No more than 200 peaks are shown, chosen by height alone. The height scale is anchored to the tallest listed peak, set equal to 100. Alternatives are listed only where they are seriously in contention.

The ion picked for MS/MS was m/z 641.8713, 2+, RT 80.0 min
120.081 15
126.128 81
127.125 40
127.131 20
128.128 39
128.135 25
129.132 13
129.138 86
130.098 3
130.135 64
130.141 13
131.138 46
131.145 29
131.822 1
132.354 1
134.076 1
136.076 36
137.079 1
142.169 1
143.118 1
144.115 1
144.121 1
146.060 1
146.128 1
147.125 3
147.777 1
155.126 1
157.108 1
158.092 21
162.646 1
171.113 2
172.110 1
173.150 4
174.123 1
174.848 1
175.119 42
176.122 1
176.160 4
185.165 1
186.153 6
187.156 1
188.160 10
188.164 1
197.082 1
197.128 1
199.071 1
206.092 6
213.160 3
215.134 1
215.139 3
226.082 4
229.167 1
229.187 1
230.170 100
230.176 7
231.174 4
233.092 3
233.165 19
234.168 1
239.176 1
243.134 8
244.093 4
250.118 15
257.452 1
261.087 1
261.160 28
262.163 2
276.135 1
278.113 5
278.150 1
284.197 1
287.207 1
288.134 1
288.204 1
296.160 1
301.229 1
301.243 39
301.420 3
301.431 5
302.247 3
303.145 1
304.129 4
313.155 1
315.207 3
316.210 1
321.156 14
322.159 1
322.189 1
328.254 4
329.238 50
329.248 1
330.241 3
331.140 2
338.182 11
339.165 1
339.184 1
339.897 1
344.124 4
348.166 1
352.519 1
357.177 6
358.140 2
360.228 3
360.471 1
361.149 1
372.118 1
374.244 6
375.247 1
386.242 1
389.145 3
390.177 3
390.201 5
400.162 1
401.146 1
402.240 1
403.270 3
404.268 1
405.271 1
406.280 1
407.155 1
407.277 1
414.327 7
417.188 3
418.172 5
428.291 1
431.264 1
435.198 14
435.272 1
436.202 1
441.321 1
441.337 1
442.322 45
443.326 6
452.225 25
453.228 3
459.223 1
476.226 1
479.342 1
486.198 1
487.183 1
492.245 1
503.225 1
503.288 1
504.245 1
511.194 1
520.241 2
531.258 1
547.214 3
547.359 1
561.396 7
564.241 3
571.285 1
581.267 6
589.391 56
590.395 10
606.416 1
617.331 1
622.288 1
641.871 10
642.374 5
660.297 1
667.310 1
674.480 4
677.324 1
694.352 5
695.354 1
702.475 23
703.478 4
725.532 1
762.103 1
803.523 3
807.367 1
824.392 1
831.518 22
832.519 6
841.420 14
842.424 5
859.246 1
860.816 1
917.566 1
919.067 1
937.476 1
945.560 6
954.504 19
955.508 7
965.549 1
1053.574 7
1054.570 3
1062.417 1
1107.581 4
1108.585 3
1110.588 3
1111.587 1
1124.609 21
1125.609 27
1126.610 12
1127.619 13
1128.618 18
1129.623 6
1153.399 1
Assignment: (+229.16)-VIFLENYR
Match confidence: confident
Competing matches: none
Modifications: a TMT 6/10/11-plex tag on the N-terminus
Precursor mass error: -0.3 ppm
Explained intensity: 81%
Stretches of unproven order: none
Peak annotations:
120.081,immonium F
126.128,reporter
127.125,reporter
127.131,reporter
128.128,reporter
128.135,reporter
129.132,reporter
129.138,reporter
130.135,reporter
130.141,reporter
131.138,reporter
131.145,reporter
136.076,immonium Y
137.079,immonium Y iso1
157.108,y1-H2O
158.092,y1-NH3
175.119,y1
176.122,y1 iso1
215.139,internal LE-CO
226.082,internal EN-H2O
230.170,cleaved tag
231.174,cleaved tag iso1
233.165,internal IF-CO
234.168,internal IF-CO iso1
243.134,internal LE
244.093,internal EN
250.118,internal NY-CO
261.160,internal IF
262.163,internal IF iso1
278.113,internal NY
301.243,a1
302.247,a1 iso1
321.156,y2-NH3
322.159,y2-NH3 iso1
329.238,b1
330.241,b1 iso1
338.182,y2
339.165,y5-NH3++
339.184,y2 iso1
357.177,internal LEN
374.244,internal IFL
375.247,internal IFL iso1
389.145,internal ENY-H2O
390.201,internal FLE
407.155,internal ENY
414.327,a2
435.198,y3-NH3
436.202,y3-NH3 iso1
442.322,b2
443.326,b2 iso1
452.225,y3
453.228,y3 iso1
503.288,internal IFLE
504.245,internal FLEN
520.241,internal LENY
561.396,a3
564.241,y4-NH3
581.267,y4
589.391,b3
590.395,b3 iso1
641.871,precursor++
642.374,precursor++ iso1
674.480,a4
677.324,y5-NH3
694.352,y5
695.354,y5 iso1
702.475,b4
703.478,b4 iso1
803.523,a5
824.392,y6-NH3
831.518,b5
832.519,b5 iso1
841.420,y6
842.424,y6 iso1
917.566,a6
937.476,y7-NH3
945.560,b6
954.504,y7
955.508,y7 iso1

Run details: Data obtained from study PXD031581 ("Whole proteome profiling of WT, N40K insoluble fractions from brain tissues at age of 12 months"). The material is from Mus musculus. Recorded for this sample: run type: fraction series; material: hippocampus; time: 12 months of age; extract: RIPA-insoluble fraction (8 M urea, 2% SDS); tmt mix: wild type and N40K transgenic; fraction: 29. For digestion, trypsin was used. Recorded with HCD fragmentation (instrument: Q Exactive HF).